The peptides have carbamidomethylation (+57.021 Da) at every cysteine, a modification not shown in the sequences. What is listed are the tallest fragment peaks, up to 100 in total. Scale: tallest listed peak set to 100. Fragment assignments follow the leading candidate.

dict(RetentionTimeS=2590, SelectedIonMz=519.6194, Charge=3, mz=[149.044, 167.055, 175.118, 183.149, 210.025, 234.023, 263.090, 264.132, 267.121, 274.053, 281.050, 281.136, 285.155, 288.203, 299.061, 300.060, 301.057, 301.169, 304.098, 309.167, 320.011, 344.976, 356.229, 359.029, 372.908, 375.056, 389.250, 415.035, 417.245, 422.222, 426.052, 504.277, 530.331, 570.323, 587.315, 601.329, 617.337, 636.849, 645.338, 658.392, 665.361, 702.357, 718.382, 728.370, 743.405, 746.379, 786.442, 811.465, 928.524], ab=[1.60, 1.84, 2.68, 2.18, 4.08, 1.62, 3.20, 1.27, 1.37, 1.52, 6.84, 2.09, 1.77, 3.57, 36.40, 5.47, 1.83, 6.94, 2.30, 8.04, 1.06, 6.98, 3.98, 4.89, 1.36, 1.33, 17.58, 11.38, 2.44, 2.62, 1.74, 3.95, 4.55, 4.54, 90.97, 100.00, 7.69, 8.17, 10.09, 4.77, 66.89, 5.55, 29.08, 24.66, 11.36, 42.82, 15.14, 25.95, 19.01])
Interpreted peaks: -
Suggested sequence: unassigned

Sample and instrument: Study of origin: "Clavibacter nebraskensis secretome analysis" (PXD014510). Sample organism: Clavibacter nebraskensis NCPPB 2581. Cells removed by centrifugation and filtration; filtrate concentrated (10 kDa), TCA-acetone precipitation, reduction, alkylation, dialysis, trypsin digestion, C18 desalting; nanoLC (C18, 120 min gradient) Q Exactive. Experimental condition: material: bacterial secretome; strain: DOAB232 (weakly aggressive); medium: tomato xylem sap (non-host). The proteins were cleaved with trypsin. MS used: Q Exactive.